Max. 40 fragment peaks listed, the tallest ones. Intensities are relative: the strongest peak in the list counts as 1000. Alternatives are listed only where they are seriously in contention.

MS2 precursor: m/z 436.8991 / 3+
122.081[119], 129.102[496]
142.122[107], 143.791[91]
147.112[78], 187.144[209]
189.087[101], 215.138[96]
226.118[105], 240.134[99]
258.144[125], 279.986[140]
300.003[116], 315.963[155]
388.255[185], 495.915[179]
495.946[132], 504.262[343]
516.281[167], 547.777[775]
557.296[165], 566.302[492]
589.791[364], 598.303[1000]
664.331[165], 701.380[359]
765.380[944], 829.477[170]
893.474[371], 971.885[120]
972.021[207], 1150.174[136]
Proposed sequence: ITSNKTEM(+15.99)LQK - 99%
Modifications: oxidation on M8; Molecular formula: C54H97N15O20S; Calculated mass: 1307.6755 Da; Mass error: -0.0 ppm; Explained intensity: 75%; Backbone bonds with an ion: 8 of 10; Taxon: Spironucleus salmonicida
Annotation: 598.303 [y10++] | 765.380 [y6] | 547.777 [y9++] | 129.102 [y1-H2O] | 566.302 [y10-CH4SO++] | 893.474 [y7] | 589.791 [y10-NH3++] | 701.380 [y6-CH4SO] | 504.262 [y8++] | 187.144 [a2] | 388.255 [y3] | 829.477 [y7-CH4SO] | 664.331 [y5] | 258.144 [y2-NH3] | 189.087 [int. TS] | 215.138 [b2] | 147.112 [y1]

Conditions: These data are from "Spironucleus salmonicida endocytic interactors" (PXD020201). Species: Spironucleus salmonicida. Recorded for this sample: extract: native anti-HA co-immunoprecipitation eluate. The protein sample was treated with trypsin for digestion. Mass spectrometer: Orbitrap Fusion Lumos.